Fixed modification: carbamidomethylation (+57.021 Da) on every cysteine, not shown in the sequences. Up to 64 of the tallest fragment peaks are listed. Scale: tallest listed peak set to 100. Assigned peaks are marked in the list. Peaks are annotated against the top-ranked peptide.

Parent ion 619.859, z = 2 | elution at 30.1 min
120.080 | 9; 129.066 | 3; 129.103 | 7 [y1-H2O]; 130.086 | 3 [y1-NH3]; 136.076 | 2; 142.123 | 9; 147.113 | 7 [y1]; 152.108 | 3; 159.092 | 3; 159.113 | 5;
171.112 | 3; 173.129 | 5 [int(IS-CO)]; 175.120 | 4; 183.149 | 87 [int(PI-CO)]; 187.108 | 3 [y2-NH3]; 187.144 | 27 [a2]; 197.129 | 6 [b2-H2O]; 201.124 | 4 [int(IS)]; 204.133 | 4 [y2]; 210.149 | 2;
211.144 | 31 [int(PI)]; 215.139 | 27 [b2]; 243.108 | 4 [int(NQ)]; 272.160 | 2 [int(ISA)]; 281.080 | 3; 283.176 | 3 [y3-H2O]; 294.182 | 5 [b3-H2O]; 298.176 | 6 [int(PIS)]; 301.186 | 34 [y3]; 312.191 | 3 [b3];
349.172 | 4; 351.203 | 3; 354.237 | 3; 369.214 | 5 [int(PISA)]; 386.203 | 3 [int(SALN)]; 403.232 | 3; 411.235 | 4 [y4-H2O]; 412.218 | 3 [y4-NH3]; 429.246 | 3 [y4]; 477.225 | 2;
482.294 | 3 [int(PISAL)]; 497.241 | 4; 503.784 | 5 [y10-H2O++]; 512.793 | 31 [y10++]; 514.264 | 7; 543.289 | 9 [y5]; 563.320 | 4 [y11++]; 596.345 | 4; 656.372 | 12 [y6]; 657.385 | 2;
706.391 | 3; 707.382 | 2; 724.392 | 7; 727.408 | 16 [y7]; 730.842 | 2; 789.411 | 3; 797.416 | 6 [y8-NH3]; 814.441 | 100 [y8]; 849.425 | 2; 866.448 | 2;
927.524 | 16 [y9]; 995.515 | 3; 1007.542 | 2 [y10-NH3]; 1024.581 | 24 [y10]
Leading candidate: ITPISALNQPGK (99%)
Mods: none
Monoisotopic mass: 1237.7030 Da
Share of listed intensity explained: 83%
Neutral mass: 1237.703 Da
Specificity: one end was not made by the enzyme
Residues the ladder does not order: none

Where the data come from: Species listed for the study: Escherichia coli and Saccharomyces cerevisiae. Trx-Pol32 RBM kinase reactions were reduced with TCEP, alkylated with iodoacetamide, desalted, digested with trypsin, cleaned up on C18, with optional TiO2 phosphopeptide enrichment. nanoLC on PepMap Neo C18, Orbitrap Exploris 480 with FAIMS, DDA HCD. Sample conditions: material: recombinant Trx-Pol32 RBM (aa 248-264) fusion protein expressed in E. coli; treatment: in vitro kinase reaction with TAP-tagged Cdc7. Enzymatic digestion was performed using trypsin. These are HCD spectra acquired on Orbitrap Exploris 480.